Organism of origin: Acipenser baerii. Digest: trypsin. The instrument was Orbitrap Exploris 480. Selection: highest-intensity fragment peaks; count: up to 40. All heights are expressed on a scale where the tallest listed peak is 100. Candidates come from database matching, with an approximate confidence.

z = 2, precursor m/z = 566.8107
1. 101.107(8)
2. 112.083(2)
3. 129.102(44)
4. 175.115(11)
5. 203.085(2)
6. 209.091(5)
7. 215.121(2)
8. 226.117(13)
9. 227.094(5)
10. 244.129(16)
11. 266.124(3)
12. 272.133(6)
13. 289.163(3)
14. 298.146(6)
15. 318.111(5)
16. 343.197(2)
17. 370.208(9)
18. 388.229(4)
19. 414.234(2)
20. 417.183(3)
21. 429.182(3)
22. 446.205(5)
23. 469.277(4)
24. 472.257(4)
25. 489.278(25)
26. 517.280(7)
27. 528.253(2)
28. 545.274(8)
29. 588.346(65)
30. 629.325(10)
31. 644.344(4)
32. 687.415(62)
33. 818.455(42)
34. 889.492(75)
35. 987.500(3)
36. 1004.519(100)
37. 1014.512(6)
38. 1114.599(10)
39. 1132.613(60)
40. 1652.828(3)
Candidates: {"KDAMVVTVNR": "99%"}
Modified residues: none | Molecular formula: C47H85N15O15S | Precursor mass error: -0.2 ppm | Precursor neutral mass: 1131.607 Da
Ion assignments:
a1	101.107
AM internal	203.085
b2-H2O	226.117
b2	244.129
y2-NH3	272.133
y2	289.163
DAM internal	318.111
y3	388.229
VTVN internal	414.234
DAMV internal	417.183
b4-NH3	429.182
b4	446.205
y4-NH3	472.257
y4	489.278
a5	517.280
b5-NH3	528.253
b5	545.274
y5	588.346
b6	644.344
y6	687.415
y7	818.455
y8	889.492
y9-NH3	987.500
y9	1004.519
p	1132.613